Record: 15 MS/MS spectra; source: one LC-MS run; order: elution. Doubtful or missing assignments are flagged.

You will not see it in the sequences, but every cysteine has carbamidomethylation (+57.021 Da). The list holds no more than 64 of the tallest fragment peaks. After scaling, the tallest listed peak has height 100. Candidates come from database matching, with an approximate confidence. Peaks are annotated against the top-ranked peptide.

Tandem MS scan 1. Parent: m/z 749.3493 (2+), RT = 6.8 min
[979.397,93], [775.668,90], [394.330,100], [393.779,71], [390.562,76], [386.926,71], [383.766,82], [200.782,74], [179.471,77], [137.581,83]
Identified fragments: no assignments
Top candidate: unknown

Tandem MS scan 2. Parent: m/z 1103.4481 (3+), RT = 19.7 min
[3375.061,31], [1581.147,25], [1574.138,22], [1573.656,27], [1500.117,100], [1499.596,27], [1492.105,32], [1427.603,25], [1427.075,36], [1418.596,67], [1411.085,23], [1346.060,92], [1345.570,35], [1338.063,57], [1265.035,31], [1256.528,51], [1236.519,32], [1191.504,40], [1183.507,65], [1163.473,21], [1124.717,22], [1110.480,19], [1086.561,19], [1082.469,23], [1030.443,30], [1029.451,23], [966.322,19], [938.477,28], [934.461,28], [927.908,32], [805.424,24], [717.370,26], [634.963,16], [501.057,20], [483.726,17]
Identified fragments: no assignments
Top candidate: no peptide assigned

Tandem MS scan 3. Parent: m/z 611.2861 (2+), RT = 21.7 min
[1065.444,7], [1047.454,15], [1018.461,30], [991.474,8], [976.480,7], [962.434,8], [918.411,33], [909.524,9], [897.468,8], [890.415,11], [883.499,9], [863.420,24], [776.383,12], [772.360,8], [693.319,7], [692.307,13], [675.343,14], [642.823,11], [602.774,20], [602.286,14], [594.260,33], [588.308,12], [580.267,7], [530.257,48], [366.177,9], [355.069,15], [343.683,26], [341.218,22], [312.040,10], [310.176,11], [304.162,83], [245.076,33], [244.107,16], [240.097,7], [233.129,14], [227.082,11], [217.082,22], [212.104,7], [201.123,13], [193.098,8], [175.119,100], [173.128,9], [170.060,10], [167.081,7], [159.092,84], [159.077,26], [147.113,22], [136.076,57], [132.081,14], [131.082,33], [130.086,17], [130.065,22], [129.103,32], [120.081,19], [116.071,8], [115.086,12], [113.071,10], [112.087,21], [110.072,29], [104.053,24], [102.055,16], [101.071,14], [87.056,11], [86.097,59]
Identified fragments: y1 +R at 175.119 | y2 +E at 304.162 | y4 +PE at 530.257 | y5++ +R at 343.683 | b2 +WG at 244.107 | b7 at 918.411 | b8 +E at 1047.454 | y8-NH3 at 1018.461 | a7 at 890.415 | parent-H2O++ at 602.286 | parent-NH3++ at 602.774 | immonium E at 102.055 | immonium R-NH3 at 112.087 | immonium Y at 136.076 | immonium W at 159.092
Top candidate: WGYERPEER, probability 0.75

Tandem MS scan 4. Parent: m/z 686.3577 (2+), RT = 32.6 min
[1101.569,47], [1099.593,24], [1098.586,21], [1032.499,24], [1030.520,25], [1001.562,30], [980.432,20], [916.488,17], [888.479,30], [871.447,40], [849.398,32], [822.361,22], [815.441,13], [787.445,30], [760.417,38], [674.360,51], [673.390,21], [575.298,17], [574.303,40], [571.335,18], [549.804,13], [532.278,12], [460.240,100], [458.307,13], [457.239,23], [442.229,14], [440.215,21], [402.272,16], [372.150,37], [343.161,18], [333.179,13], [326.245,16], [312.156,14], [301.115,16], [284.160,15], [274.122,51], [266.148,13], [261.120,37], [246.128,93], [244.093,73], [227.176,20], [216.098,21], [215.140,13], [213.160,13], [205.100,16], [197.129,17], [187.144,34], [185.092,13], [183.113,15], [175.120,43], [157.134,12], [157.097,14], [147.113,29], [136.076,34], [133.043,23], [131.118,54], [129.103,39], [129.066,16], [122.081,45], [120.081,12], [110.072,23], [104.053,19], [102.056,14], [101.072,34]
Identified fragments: y1 +K at 147.113 | y5 at 574.303 | y7 +IQ at 815.441 | y10 +PSV at 1098.586 | y10++ at 549.804 | b2 +LC at 274.122 | y1-H2O at 129.103 | a2 at 246.128 | immonium Q at 101.072 | immonium C(cam) at 133.043 | y10 isotope at 1099.593
Top candidate: LCPSVIQPVACK, probability 0.65

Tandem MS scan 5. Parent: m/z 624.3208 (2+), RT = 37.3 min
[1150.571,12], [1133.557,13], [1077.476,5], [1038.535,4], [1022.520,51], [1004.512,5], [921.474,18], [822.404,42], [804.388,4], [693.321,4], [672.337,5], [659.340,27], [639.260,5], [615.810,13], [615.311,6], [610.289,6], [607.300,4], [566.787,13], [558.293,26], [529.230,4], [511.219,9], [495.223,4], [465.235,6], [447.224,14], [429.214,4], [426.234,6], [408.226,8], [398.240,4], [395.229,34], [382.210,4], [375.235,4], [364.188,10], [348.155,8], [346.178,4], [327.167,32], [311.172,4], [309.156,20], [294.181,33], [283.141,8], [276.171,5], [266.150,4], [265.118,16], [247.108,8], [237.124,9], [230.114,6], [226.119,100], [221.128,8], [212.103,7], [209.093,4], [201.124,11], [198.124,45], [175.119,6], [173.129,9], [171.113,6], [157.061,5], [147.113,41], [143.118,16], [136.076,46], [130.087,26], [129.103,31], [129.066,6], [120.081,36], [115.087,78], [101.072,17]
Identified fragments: no assignments
Top candidate: not identified

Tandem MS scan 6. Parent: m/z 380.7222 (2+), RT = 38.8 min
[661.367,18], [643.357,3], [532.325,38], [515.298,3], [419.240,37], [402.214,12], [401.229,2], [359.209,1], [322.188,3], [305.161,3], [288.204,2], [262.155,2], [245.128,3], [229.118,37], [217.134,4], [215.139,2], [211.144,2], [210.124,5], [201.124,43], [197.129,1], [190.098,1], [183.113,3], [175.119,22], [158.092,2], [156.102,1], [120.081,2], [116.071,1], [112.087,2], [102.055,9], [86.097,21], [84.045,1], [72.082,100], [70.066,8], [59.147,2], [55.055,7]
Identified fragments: no assignments
Top candidate: not identified

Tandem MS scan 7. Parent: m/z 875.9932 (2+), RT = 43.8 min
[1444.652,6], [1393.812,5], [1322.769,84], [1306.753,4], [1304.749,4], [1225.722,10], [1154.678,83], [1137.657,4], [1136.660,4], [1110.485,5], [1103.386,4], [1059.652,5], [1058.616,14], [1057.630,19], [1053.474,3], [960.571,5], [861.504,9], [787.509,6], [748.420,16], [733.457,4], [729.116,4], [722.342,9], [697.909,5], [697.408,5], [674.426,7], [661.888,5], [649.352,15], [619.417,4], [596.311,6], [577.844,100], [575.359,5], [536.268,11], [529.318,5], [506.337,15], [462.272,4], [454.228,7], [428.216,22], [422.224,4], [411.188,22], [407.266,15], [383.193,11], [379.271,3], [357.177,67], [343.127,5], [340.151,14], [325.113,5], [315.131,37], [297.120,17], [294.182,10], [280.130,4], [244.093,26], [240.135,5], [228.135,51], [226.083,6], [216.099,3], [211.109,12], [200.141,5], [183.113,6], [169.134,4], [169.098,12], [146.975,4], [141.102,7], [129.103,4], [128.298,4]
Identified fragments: no assignments
Top candidate: unassigned

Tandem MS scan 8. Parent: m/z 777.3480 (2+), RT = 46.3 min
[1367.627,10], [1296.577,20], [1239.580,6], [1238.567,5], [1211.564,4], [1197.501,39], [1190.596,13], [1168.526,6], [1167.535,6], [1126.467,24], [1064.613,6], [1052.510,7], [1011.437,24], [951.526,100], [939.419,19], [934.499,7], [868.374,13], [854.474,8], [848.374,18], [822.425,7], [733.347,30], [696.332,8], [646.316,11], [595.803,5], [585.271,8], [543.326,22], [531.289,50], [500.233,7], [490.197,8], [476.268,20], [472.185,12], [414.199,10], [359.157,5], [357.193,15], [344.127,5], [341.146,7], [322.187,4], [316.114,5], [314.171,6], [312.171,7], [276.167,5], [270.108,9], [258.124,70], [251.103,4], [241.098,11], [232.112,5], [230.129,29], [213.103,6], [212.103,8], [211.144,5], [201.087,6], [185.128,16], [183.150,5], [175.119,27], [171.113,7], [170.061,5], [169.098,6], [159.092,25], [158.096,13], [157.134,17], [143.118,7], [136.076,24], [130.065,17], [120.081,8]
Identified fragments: no assignments
Top candidate: not identified
Several fragments fit a peptide of similar m/z: ALEADIAGDTSGEFR/2 at m/z 776.37, with y1 at 175.119 | b2 at 185.128 | b3 at 314.171 | y2 at 322.187 | b5 at 500.233 | y6 at 696.332 | y8 at 868.374 | y9 at 939.419 | y11 at 1167.535 | y12 at 1238.567

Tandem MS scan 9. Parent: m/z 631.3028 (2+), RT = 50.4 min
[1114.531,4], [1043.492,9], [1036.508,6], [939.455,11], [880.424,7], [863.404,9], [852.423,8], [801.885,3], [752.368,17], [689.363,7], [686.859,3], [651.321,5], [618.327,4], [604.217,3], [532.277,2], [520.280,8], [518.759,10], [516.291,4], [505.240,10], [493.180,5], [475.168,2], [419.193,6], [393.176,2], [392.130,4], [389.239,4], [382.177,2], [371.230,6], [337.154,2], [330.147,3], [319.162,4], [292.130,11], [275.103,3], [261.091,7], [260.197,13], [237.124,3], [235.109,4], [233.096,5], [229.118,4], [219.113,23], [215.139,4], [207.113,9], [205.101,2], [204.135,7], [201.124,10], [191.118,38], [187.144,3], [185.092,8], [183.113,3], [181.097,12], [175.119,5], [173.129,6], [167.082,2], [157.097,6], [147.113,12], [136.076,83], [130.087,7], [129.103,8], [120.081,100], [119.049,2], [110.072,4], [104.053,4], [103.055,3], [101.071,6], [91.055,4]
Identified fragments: no assignments
Top candidate: unknown

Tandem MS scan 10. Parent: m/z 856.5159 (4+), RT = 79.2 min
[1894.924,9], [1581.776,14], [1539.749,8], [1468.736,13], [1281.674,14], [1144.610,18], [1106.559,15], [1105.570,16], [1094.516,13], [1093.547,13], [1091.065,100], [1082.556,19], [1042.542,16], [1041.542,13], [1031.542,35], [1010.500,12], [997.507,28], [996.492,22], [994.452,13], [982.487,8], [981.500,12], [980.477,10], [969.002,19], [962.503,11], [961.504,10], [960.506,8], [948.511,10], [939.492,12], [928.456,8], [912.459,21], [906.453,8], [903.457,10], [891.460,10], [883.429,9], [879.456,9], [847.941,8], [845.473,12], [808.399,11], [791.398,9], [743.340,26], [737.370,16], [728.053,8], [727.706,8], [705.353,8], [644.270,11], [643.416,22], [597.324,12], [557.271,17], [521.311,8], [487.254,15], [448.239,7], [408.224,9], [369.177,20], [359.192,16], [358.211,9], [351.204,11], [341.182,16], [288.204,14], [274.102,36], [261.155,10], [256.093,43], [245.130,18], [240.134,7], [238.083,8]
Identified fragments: no assignments
Top candidate: unknown

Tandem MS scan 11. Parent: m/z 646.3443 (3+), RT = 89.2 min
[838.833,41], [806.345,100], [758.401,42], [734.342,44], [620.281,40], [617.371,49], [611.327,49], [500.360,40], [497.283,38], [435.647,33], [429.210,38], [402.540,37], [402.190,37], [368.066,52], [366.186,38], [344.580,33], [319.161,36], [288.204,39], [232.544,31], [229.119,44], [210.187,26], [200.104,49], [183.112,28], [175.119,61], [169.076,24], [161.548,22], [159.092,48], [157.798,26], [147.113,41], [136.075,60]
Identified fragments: no assignments
Top candidate: no peptide assigned

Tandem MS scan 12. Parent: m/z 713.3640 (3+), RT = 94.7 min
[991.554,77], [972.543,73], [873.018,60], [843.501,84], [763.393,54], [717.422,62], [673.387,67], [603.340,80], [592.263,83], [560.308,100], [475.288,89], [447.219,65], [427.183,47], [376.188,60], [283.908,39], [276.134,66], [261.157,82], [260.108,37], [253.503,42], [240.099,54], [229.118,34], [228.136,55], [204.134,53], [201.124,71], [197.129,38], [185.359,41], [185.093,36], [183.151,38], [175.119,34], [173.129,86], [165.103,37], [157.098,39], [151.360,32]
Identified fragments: no assignments
Top candidate: unassigned

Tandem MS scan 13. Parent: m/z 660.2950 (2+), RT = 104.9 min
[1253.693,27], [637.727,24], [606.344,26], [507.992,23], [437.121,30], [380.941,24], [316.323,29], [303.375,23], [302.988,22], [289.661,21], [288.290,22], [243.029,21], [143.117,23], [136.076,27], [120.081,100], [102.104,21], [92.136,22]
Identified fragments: y6 at 606.344 | immonium F at 120.081
Top candidate: QCM(ox)MFSATLSK, probability 0.30; alternatively QCMM(ox)FSATLSK, probability 0.30
Localization is not certain.

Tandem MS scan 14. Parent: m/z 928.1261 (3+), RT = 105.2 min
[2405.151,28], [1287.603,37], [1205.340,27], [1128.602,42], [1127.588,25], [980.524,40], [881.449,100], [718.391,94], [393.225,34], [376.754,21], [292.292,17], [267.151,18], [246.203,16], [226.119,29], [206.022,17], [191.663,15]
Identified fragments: no assignments
Top candidate: no reliable match

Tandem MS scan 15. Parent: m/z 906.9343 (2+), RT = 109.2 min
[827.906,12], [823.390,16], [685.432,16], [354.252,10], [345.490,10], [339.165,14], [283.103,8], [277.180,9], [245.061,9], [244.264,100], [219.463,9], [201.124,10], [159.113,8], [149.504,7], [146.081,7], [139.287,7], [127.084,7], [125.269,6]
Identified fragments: no assignments
Top candidate: unassigned

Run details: Digestion was done with trypsin. The method of fragmentation was HCD.